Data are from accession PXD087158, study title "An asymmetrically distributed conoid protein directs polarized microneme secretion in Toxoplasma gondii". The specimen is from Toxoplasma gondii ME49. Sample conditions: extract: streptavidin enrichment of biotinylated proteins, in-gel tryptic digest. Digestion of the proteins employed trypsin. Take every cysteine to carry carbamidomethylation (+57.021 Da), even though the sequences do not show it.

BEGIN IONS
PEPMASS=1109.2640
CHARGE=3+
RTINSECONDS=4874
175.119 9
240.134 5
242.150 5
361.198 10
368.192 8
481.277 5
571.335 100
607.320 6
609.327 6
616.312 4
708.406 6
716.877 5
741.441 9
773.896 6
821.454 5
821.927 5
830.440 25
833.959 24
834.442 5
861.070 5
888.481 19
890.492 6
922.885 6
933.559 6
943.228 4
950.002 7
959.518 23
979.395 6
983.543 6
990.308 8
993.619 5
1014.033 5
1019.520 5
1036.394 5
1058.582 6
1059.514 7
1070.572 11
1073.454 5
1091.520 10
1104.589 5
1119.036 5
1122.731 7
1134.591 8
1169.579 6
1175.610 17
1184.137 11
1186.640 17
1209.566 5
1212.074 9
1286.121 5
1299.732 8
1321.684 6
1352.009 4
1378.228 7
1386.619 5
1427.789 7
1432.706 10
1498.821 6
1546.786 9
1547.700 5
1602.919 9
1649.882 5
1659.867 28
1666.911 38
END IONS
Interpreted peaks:
571.335	y(4)+
1666.911	y(15)+
1659.867	b(16)+
830.440	b(16)++
833.959	y(15)++
959.518	y(8)+
888.481	y(7)+
1175.610	b(11)+
1186.640	y(10)+
1184.137	b(23)++
1070.572	b(21)++
361.198	y(2)+
175.119	y(1)+
741.441	y(6)+
1546.786	b(15)+
1602.919	y(15)-CH4SO+
1299.732	y(11)+
368.192	int(PAAQ)
1378.228	b(27)++
1427.789	y(12)+
1059.514	b(10)-NH3+
950.002	b(19)++
1321.684	b(26)++
1058.582	y(9)+
607.320	b(5)+
773.896	b(15)++
1498.821	y(13)+
716.877	b(14)++
1019.520	b(9)+
821.927	b(16)-NH3++
1014.033	b(20)++
481.277	int(PAAQL)
1649.882	y(15)-NH3+
240.134	int(PAA)
242.150	b(2)+
Plausible peptides: {"LQVEHPVSEGVTGVNLPAAQLQVAM(ox)GIPLWR": "firm, 99%"}
PTMs: oxidation on M25
Matched intensity: 74%
Bonds covered: 19 of 30
Source protein: Acetyl-CoA carboxylase ACC1 (ACC1, S8FE00)
Taxon: Toxoplasma gondii
Neutral mass: 3324.770 Da